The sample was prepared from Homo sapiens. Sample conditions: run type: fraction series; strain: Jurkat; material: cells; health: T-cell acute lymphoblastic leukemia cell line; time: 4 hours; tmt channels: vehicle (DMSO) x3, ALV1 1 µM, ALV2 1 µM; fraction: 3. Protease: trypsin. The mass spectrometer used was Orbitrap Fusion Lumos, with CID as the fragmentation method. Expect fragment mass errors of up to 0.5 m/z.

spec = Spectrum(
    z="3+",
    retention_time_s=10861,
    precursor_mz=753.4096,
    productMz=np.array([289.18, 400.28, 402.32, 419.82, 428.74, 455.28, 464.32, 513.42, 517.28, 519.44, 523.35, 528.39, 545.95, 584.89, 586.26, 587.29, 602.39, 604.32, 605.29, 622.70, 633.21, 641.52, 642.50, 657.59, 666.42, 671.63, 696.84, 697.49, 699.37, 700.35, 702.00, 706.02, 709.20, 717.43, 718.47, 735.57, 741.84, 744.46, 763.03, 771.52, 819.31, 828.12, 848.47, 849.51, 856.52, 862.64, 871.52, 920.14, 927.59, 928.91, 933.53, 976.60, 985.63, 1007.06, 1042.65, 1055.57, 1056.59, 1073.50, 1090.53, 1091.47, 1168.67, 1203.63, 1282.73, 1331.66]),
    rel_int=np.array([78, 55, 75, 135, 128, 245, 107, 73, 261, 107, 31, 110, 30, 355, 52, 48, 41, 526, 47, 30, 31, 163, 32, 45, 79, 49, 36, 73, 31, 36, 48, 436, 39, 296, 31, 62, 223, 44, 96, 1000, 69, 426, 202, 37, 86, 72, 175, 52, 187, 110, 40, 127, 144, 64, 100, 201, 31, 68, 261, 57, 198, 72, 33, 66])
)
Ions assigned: {"y2": 289.18, "y3": 402.32, "y4": 517.28, "y5": 604.32, "y6": 717.43, "y7": 848.47, "y8": 976.60, "y9": 1090.53, "y9++": 545.95, "y10": 1203.63, "y10++": 602.39, "y11": 1331.66, "y11++": 666.42, "y12++": 702.00, "b2": 400.28, "b3": 513.42, "b4": 641.52, "b6": 856.52, "b6++": 428.74, "b7": 927.59, "b7++": 464.32, "b8": 1055.57, "b8++": 528.39, "b9": 1168.67, "b9++": 584.89, "b10": 1282.73, "b11++": 706.02, "b12++": 771.52, "b13++": 828.12, "b14++": 871.52, "b15++": 928.91, "b16++": 985.63, "b17++": 1042.65, "y5-H2O": 586.26, "y6-H2O": 699.37, "y6-NH3": 700.35, "y9-NH3": 1073.50, "b14-H2O++": 862.64, "b15-H2O++": 920.14, "y5 isotope": 605.29, "b4 isotope": 642.50, "y6 isotope": 718.47, "y7 isotope": 849.51, "b8 isotope": 1056.59, "y9 isotope": 1091.47}
Peptide call: [TMT6plex]-AVLQNTAQINQMLSDLNR - 99%
PTMs: a TMT 6/10/11-plex tag on the N-terminus | Chemical formula: C92[13C]4H165N28[15N]O31S | Calculated monoisotopic mass: 2257.2052 Da | Backbone bonds with an ion: 15 of 17 | Protein match: MHC class II regulatory factor RFX1 (RFX1, P22670) | Location: 763-780 | Protein's organism: Homo sapiens | Observed mass: 2257.207 Da | Stretches of unproven order: A1-V2, N5-T6